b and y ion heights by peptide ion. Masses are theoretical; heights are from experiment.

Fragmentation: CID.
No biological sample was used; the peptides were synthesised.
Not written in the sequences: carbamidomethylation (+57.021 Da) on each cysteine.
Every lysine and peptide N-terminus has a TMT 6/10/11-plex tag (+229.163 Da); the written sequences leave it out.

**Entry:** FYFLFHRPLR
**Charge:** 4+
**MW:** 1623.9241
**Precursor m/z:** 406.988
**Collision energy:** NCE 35
#Peak m/z	Intensity [%]	Annotation
175.119	4	y_1
226.810	3	y_5^3
275.833	16	y_6^3
313.528	22	y_7^3
339.712	41	y_5^2
362.550	19	y_8^3
377.239	14	b_1
385.256	13	y_3
413.246	83	y_6^2
414.232	72	b_7^3
469.788	100	y_7^2
484.278	1	b_9^3
540.302	59	b_2
541.357	20	y_4
542.794	4	b_6^2
543.322	32	y_8^2
620.845	1	b_7^2
687.370	49	b_3
800.454	9	b_4

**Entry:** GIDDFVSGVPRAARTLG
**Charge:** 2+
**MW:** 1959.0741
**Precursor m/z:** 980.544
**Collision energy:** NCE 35
#Peak m/z	Intensity [%]	Annotation
287.192	2	b_1
400.276	7	b_2
421.254	1	y_8^2
446.272	1	y_4
499.299	3	y_10^2
515.303	58	b_3
517.309	4	y_5
542.815	3	y_11^2
588.346	10	y_6
592.349	3	y_12^2
630.330	79	b_4
665.883	76	y_13^2
686.875	5	b_11^2
722.393	4	b_12^2
723.397	80	y_14^2
744.448	4	y_7
757.912	6	b_13^2
777.398	19	b_5
780.910	6	y_15^2
835.962	13	b_14^2
837.452	11	y_16^2
841.500	35	y_8
876.466	13	b_6
886.486	71	b_15^2
940.569	9	y_9
943.028	100	b_16^2
963.498	34	b_7
997.590	8	y_10
1020.520	6	b_8
1084.622	8	y_11
1119.588	17	b_9
1183.691	4	y_12
1330.759	63	y_13
1372.742	5	b_11
1443.779	1	b_12
1445.786	29	y_14
1514.816	2	b_13
1560.813	1	y_15

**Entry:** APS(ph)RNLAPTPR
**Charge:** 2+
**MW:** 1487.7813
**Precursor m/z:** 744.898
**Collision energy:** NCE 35
#Peak m/z	Intensity [%]	Annotation
272.172	48	y_2
301.207	29	b_1
327.700	1	y_6^2
373.219	2	y_3
398.260	3	b_2
462.772	4	y_8^2
470.272	49	y_4
474.747	18	b_6^2
510.265	1	b_7^2
541.309	48	y_5
546.271	100	y_9^2
558.792	10	b_8^2
565.258	17	b_3
594.798	26	y_10^2
609.316	12	b_9^2
654.393	23	y_6
657.842	23	b_10^2
721.360	14	b_4
768.436	18	y_7
835.402	5	b_5
924.537	19	y_8
948.487	27	b_6
1019.524	38	b_7
1091.536	12	y_9
1116.576	2	b_8
1188.589	39	y_10
1217.624	10	b_9
1314.677	11	b_10

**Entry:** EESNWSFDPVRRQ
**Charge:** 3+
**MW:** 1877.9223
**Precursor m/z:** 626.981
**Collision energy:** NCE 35
#Peak m/z	Intensity [%]	Annotation
230.143	2	y_3^2
303.178	2	y_2
328.204	100	y_5^2
359.213	2	b_1
385.717	2	y_6^2
459.279	2	y_3
488.255	6	b_2
558.347	1	y_4
575.287	3	b_3
595.807	2	y_9^2
655.400	7	y_5
689.330	14	b_4
696.344	6	y_11^2
760.866	5	y_12^2
770.427	1	y_6
788.883	5	b_11^2
866.934	2	b_12^2
875.410	6	b_5
962.442	4	b_6
1109.510	1	b_7
1224.537	50	b_8

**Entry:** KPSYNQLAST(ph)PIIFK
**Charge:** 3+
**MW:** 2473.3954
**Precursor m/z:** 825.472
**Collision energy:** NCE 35
#Peak m/z	Intensity [%]	Annotation
294.218	1	b_1^2
376.276	14	y_1
386.260	2	b_3^2
423.786	3	y_5^2
523.344	26	y_2
524.813	9	b_5^2
587.428	13	b_1
588.843	25	b_6^2
593.328	2	y_8^2
636.428	23	y_3
645.385	51	b_7^2
649.870	2	y_9^2
680.903	59	b_8^2
713.899	17	y_10^2
724.419	17	b_9^2
749.512	7	y_4
770.921	3	y_11^2
771.513	6	b_3
846.565	100	y_5
863.453	2	b_11^2
919.995	17	b_12^2
934.576	2	b_4
944.495	5	y_14^2
976.537	17	b_13^2
1027.579	1	y_6
1048.619	3	b_5
1050.071	4	b_14^2
1114.611	8	y_7
1176.678	3	b_6
1185.648	5	y_8
1289.762	4	b_7
1360.799	7	b_8
1447.831	2	b_9

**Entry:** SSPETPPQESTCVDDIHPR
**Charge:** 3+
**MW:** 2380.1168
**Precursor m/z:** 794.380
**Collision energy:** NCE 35
#Peak m/z	Intensity [%]	Annotation
272.172	11	y_2
317.202	2	b_1
376.688	3	y_6^2
404.234	5	b_2
409.231	12	y_3
501.287	2	b_3
506.237	3	y_8^2
522.315	16	y_4
556.761	3	y_9^2
600.277	3	y_10^2
630.330	15	b_4
637.342	9	y_5
664.799	4	y_11^2
728.828	3	y_12^2
731.377	100	b_5
752.369	18	y_6
777.354	8	y_13^2
825.881	76	y_14^2
828.430	2	b_6
851.437	9	y_7
876.404	9	y_15^2
1011.468	12	y_8
1032.968	2	y_18^2
1053.541	6	b_8
1055.483	46	b_17^2
1104.010	2	b_18^2
1112.515	11	y_9
1182.584	8	b_9
1199.547	10	y_10
1269.616	3	b_10
1328.590	4	y_11
1370.664	3	b_11
1456.649	1	y_12
1553.701	4	y_13

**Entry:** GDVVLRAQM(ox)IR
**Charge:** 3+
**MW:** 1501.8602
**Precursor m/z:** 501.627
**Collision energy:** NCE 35
#Peak m/z	Intensity [%]	Annotation
402.219	71	b_2
435.238	14	y_3
452.263	14	y_7^2
551.332	100	y_9^2
600.355	29	b_4
608.339	29	b_9^2
608.845	14	y_10^2
664.882	29	b_10^2